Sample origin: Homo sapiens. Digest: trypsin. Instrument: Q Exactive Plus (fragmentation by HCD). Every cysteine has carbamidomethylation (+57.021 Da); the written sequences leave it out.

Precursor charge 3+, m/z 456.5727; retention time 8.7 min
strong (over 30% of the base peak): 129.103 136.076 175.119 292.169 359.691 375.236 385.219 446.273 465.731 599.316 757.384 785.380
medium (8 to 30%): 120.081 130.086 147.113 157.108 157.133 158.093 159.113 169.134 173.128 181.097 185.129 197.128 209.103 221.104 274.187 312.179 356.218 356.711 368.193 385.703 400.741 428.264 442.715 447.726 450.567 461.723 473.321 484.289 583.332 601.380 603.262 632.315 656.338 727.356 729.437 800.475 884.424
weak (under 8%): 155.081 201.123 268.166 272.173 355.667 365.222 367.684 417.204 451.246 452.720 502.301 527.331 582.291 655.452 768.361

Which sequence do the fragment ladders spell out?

Precursor neutral mass is 1366.696 Da (m/z 456.5727, charge state 3+).

The y-ion series, read from the C-terminus, with a start of 19.018 (water plus a proton):
y1 175.119: +156.101 = R
y2 274.187: +99.068 = V
y3 375.236: +101.049 = T
y4 446.273: +71.037 = A
y5 583.332: +137.059 = H
y? 884.424: +301.092 = maybe D + W; order not shown
Mass difference, last y ion to MH+: 483.28 = an unread stretch

The b ions, taken from the N-terminus, build up from a proton (1.007):
b? 385.219: +384.212 = an unread stretch
b? 484.289: +99.070 = V
b? 599.316: +115.027 = perhaps D
b? 656.338: +57.022 = G
b? 785.380: +129.042 = E

The steps fix [384.212]V[115.027]GEHATVR, where a mass stands for residues that they leave open.

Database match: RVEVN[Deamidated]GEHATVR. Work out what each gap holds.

384.212: RVE, 384.212 by calculation
115.027: N[Deamidated], 115.027 by calculation
Calculated mass 1366.695 Da; observed 1366.696 Da.

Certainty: 0.99
Labelled peaks: 120.081 = b2-NH3++, 157.108 = y1-H2O, 158.093 = y1-NH3, 173.128 = internal TV-CO, 175.119 = y1, 201.123 = internal TV, 209.103 = internal HA, 274.187 = y2, 292.169 = y5++, 368.193 = b3-NH3, 375.236 = y3, 385.219 = b3, 428.264 = y4-H2O, 442.715 = y8++, 446.273 = y4, 450.567 = parent-H2O+++, 452.720 = b8-H2O++, 461.723 = b8++, 484.289 = b4, 582.291 = b5-NH3, 583.332 = y5, 599.316 = b5, 656.338 = b6, 757.384 = a7, 768.361 = b7-NH3, 785.380 = b7, 884.424 = y8